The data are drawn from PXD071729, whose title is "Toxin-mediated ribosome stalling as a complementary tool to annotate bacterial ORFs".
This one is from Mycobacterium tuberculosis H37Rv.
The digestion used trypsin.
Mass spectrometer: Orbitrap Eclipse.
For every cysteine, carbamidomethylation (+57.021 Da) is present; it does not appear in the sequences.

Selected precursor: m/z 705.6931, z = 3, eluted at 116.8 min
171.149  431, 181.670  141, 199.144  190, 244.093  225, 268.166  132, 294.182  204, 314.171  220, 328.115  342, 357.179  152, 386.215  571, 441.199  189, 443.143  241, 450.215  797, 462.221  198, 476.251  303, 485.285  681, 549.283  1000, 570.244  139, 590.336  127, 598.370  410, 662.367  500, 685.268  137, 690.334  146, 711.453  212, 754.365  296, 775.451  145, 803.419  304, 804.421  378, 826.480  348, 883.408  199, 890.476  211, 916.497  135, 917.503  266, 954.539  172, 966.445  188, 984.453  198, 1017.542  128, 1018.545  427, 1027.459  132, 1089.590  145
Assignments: 171.149 -> a2 | 199.144 -> b2 | 244.093 -> int(QD) | 314.171 -> b3 | 328.115 -> int(DPD) | 357.179 -> int(LQD) | 386.215 -> y4-CH4SO | 441.199 -> int(PDDI) | 443.143 -> int(DPDD) | 450.215 -> y4 | 485.285 -> y5-CH4SO | 549.283 -> y5 | 570.244 -> int(PDDIE) | 598.370 -> y6-CH4SO | 662.367 -> y6 | 711.453 -> y7-CH4SO | 754.365 -> b7 | 775.451 -> y7 | 826.480 -> y8-CH4SO | 883.408 -> b8 | 890.476 -> y8 | 954.539 -> y9-CH4SO | 966.445 -> b9-H2O | 984.453 -> b9 | 1018.545 -> y9
Match: VVDPDDIETLQDLIVGAM(ox)R, almost certain, 99%
Theoretical neutral mass: 2114.0565 Da
Mass error: +0.4 ppm
Explained intensity: 75%
Cleavages seen: 11 of 18
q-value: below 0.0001
Protein match: Nucleoid-associated protein Rv3716c (Rv3716c, P9WNR9)
Species: Mycobacterium tuberculosis
Observed mass: 2114.057 Da
Stretches of unproven order: P4-I7, G16-R19